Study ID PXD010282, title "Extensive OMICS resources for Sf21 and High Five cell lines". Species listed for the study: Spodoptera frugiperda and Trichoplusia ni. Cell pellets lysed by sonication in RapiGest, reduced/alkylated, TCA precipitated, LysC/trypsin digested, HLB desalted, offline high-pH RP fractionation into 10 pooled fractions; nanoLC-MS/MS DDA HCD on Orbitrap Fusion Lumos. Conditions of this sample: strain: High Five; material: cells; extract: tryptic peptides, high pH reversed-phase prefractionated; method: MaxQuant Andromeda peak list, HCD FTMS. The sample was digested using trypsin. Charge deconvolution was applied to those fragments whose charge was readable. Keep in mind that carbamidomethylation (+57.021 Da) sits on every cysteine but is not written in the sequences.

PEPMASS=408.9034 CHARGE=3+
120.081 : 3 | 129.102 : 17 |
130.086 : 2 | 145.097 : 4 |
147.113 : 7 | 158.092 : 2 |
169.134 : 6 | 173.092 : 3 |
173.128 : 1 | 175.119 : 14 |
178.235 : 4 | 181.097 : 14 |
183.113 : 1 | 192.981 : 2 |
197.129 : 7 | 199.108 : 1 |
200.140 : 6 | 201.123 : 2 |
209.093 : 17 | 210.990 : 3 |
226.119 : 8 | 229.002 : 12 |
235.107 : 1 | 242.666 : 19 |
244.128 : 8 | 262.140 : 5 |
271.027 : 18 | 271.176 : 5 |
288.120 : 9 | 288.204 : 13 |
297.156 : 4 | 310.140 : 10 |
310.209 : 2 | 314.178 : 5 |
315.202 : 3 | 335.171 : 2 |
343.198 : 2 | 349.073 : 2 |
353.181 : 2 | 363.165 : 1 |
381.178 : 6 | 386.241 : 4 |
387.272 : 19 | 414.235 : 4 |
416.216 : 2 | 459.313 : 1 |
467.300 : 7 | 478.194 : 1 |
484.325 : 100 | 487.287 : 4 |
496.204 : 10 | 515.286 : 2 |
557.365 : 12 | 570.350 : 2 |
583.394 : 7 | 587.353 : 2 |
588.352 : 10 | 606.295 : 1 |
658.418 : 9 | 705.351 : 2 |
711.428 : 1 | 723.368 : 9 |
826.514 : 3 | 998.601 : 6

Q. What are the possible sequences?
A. EPTADKVPVLR (very strong)

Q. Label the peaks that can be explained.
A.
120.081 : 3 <?> | 129.102 : 17 <?> |
130.086 : 2 <?> | 145.097 : 4 <int(TA-CO)> |
147.113 : 7 <?> | 158.092 : 2 <y1-NH3> |
169.134 : 6 <int(VP-CO)> | 173.092 : 3 <int(TA)> |
173.128 : 1 <?> | 175.119 : 14 <y1> |
178.235 : 4 <?> | 181.097 : 14 <?> |
183.113 : 1 <?> | 192.981 : 2 <?> |
197.129 : 7 <int(VP)> | 199.108 : 1 <a2> |
200.140 : 6 <?> | 201.123 : 2 <?> |
209.093 : 17 <b2-H2O> | 210.990 : 3 <?> |
226.119 : 8 <?> | 229.002 : 12 <?> |
235.107 : 1 <?> | 242.666 : 19 <y4++> |
244.128 : 8 <int(DK)> | 262.140 : 5 <?> |
271.027 : 18 <?> | 271.176 : 5 <y2-NH3> |
288.120 : 9 <int(TAD)> | 288.204 : 13 <y2> |
297.156 : 4 <?> | 310.140 : 10 <b3-H2O> |
310.209 : 2 <?> | 314.178 : 5 <?> |
315.202 : 3 <?> | 335.171 : 2 <?> |
343.198 : 2 <int(DKV)> | 349.073 : 2 <?> |
353.181 : 2 <?> | 363.165 : 1 <?> |
381.178 : 6 <b4-H2O> | 386.241 : 4 <?> |
387.272 : 19 <y3> | 414.235 : 4 <int(ADKV)> |
416.216 : 2 <int(TADK)> | 459.313 : 1 <?> |
467.300 : 7 <y4-NH3> | 478.194 : 1 <?> |
484.325 : 100 <y4> | 487.287 : 4 <?> |
496.204 : 10 <b5-H2O> | 515.286 : 2 <?> |
557.365 : 12 <?> | 570.350 : 2 <?> |
583.394 : 7 <y5> | 587.353 : 2 <?> |
588.352 : 10 <?> | 606.295 : 1 <?> |
658.418 : 9 <?> | 705.351 : 2 <?> |
711.428 : 1 <?> | 723.368 : 9 <b7-H2O> |
826.514 : 3 <y7> | 998.601 : 6 <y9>

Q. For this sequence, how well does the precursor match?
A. Expected m/z 408.9031; deviation +0.8 ppm.

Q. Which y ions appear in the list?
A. y1, y2, y3, y4, y5, y7 and y9.

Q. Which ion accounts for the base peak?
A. m/z 484.325: y4, the last 4 residues (PVLR), charge 1+.

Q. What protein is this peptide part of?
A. SFRICE_018313 (SFRICE_018313, A0A2H1WZU7, Spodoptera frugiperda), residues 78 to 88 (not unique: other genes encoding it, 1).